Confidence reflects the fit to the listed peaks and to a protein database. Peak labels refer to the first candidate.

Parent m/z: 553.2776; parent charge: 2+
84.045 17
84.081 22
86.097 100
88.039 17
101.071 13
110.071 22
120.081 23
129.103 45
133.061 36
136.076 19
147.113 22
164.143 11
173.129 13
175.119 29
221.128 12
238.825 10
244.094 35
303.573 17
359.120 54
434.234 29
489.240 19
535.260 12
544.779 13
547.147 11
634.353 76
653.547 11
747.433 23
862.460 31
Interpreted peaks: 175.119 is y1; 434.234 is y4; 634.353 is y6; 747.433 is y7; 862.460 is y8; 244.094 is b2; 359.120 is b3; 88.039 is a1; 84.045 is immonium Q-NH3; 86.097 is immonium L/I; 101.071 is immonium Q
Interpretation: DQDLSISATR (confident, 99%)
Bonds covered: 5 of 9 | Source protein: Zinc finger FYVE domain-containing protein 16 (ZFYVE16, E1BEG4) | Position in protein: 1443-1452 | Precursor neutral mass: 1104.541 Da | Residues the ladder does not order: D1-Q2, S5-I6, S7-T9

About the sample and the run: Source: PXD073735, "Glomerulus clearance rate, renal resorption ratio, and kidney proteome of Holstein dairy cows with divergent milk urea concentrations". Sampled organism(s): Bos taurus. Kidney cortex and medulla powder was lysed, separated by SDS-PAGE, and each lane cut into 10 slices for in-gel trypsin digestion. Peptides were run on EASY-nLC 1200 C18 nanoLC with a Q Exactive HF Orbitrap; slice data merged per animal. Sample conditions: strain: German Holstein; material: kidney cortex and medulla; medium: total mixed ration, 15% crude protein. Digestion protease: trypsin. Instrument | Q Exactive HF.